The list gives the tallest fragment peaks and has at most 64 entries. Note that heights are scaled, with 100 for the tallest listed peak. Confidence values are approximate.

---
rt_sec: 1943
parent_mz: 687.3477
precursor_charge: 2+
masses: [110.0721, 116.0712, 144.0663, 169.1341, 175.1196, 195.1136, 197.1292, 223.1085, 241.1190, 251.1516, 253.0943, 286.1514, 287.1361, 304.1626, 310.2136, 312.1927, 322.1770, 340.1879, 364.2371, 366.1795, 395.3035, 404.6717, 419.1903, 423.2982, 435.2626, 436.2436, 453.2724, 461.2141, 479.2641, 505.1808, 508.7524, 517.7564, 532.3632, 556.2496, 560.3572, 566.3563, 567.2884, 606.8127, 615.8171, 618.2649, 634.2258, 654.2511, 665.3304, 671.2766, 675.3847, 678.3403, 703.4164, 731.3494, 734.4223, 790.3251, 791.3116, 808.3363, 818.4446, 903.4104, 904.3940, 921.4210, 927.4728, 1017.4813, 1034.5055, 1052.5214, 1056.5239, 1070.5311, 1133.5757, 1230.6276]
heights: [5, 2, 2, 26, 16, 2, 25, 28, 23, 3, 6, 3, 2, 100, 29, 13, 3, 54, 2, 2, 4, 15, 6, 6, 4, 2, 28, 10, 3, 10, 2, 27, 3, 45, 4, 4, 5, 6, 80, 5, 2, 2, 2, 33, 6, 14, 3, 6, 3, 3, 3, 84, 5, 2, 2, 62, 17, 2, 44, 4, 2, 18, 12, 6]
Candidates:
  (ac)-TPVLLHDHDER | 99%
Chemical formula: C59H92N18O20 | Explained intensity: 95% | Precursor neutral mass: 1372.681 Da | Residues whose order the peaks leave open: none
Peaks accounted for:
y1	175.1196
y2	304.1626
y3	419.1903
y4	556.2496
y5	671.2766
y6	808.3363
y6 2+	404.6717
y7	921.4210
y7 2+	461.2141
y8	1034.5055
y8 2+	517.7564
y9	1133.5757
y9 2+	567.2884
y10	1230.6276
y10 2+	615.8171
b1	144.0663
b2	241.1190
b3	340.1879
b4	453.2724
b5	566.3563
b6	703.4164
b7	818.4446
b9	1070.5311
y2-H2O	286.1514
y2-NH3	287.1361
y5-NH3	654.2511
y6-H2O	790.3251
y6-NH3	791.3116
y7-H2O	903.4104
y7-NH3	904.3940
y8-NH3	1017.4813
y8-H2O 2+	508.7524
y10-H2O 2+	606.8127
b2-H2O	223.1085
b3-H2O	322.1770
b4-H2O	435.2626
b9-H2O	1052.5214
a1	116.0712
a3	312.1927
parent-H2O 2+	678.3403
internal-PV-CO	169.1341
internal-PV	197.1292
internal-LH	251.1516
internal-HD	253.0943
internal-PVL	310.2136
internal-LLH	364.2371
internal-LHD	366.1795
internal-PVLL	423.2982
internal-LLHD	479.2641
internal-HDHD	505.1808
internal-PVLLH	560.3572
internal-PVLLHD	675.3847
imm H	110.0721

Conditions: The sample originates from Homo sapiens. The digest was prepared with trypsin. Fragmentation was carried out by HCD.